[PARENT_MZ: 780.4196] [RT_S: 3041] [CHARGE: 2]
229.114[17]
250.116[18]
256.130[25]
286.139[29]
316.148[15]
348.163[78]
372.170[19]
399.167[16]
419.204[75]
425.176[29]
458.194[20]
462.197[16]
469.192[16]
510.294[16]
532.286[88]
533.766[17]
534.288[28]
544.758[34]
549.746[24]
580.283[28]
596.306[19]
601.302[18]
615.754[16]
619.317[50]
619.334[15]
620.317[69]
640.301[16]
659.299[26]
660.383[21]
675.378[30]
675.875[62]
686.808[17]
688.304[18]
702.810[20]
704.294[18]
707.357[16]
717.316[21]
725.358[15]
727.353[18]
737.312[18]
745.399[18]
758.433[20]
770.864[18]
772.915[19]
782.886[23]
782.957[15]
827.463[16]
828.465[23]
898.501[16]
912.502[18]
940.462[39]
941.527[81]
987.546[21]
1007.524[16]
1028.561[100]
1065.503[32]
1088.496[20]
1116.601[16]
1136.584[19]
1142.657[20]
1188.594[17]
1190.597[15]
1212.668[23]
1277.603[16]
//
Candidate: [-17.0265]-QVHALSPEENVIIK (very likely)
Formula: C70H114N18O22
Monoisotopic mass: 1558.8355 Da
Explained intensity: 36%
Bond coverage: 6 of 13
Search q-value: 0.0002
Taxon: Homo sapiens
Measured neutral mass: 1558.825 Da
Order taken from the database: Q1-V2, P7-N10, V11-K14
Fragment assignments:
348.163	b3
419.204	b4
532.286	b5
544.758	b10++
601.302	b6-H2O
619.317	b6
675.378	y12++
827.463	y7-NH3
941.527	y8
1028.561	y9
1088.496	b10
1212.668	y11

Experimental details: Sample source (organism): Homo sapiens. Sample details: material: esophagogastric junction tissue. The protease here was trypsin. For these measurements the instrument was autoflex.